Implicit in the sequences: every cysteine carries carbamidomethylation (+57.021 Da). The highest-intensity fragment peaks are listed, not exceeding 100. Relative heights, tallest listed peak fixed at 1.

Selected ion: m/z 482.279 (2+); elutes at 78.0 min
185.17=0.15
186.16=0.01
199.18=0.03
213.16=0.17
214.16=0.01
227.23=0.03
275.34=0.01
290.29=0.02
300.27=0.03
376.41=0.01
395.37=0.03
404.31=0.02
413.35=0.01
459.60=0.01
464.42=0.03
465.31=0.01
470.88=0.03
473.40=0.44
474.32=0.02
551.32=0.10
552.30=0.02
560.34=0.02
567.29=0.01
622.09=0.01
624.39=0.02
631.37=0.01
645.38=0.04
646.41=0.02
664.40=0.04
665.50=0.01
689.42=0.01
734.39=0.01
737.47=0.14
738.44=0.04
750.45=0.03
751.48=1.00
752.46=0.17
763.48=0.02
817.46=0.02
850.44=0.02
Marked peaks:
* 185.17 = a2
* 213.16 = b2
* 300.27 = b3
* 395.37 = b4-H2O
* 404.31 = y3
* 473.40 = precursor-H2O++
* 551.32 = y4
* 552.30 = y4 iso1
* 664.40 = y5
* 665.50 = y5 iso1
* 751.48 = y6
* 752.46 = y6 iso1
First choice: LVSLFEQK
Assignment confidence: 99%
Mods: none
Monoisotopic mass: 962.5437 Da
Intensity explained: 77%
Bond coverage: 4 of 7
Observed mass: 962.543 Da

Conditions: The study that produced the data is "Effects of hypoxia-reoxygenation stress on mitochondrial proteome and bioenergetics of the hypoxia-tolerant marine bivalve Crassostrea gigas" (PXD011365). The biological material was derived from Magallana gigas. Conditions of this sample: material: gill mitochondria; extract: phosphoprotein-enriched mitochondrial proteins. Protease used: trypsin. Precursors were fragmented using CID. The fragment scans are low resolution (about ±0.5 m/z).